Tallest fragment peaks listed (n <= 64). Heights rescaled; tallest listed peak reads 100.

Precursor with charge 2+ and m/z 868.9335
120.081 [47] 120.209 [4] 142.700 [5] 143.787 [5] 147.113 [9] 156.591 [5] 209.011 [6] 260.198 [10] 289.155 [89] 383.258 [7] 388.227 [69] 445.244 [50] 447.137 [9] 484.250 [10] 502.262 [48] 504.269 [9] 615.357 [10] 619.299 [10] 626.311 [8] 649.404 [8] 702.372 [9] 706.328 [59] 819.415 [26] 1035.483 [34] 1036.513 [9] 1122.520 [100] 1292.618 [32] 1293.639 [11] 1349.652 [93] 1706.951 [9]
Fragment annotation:
147.11	y_1 +K
260.20	y_2 +I
504.27	y_4 +DE
619.30	y_5 +D
706.33	y_6 +S
819.42	y_7 +I
1035.48	y_9 +SE
1122.52	y_10 +S
1292.62	y_12 +GL
1349.65	y_13 +G
289.16	b_2 +[Formyl]-IF
388.23	b_3 +V
445.24	b_4 +G
502.26	b_5 +G
615.36	b_6 +L
702.37	b_7 +S
484.25	b_5-H2O
447.14	internal SDDE
120.08	immonium F
Candidate: [Formyl]-IFVGGLSSEISDDEIK 0.90
Chemical formula: C76H121N17O29
Monoisotopic mass: 1735.8516 Da
Matched intensity: 90%
Cleavages seen: 12 of 15
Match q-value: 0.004
Neutral mass: 1735.852 Da

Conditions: Species in the dataset: Spodoptera frugiperda and Trichoplusia ni. Conditions of this sample: strain: High Five; material: cells; extract: tryptic peptides, high pH reversed-phase prefractionated; method: MaxQuant Andromeda peak list, HCD FTMS. The protein sample was treated with trypsin for digestion. The peak lists were processed by MaxQuant, which moves fragments of known charge to their 1+ m/z.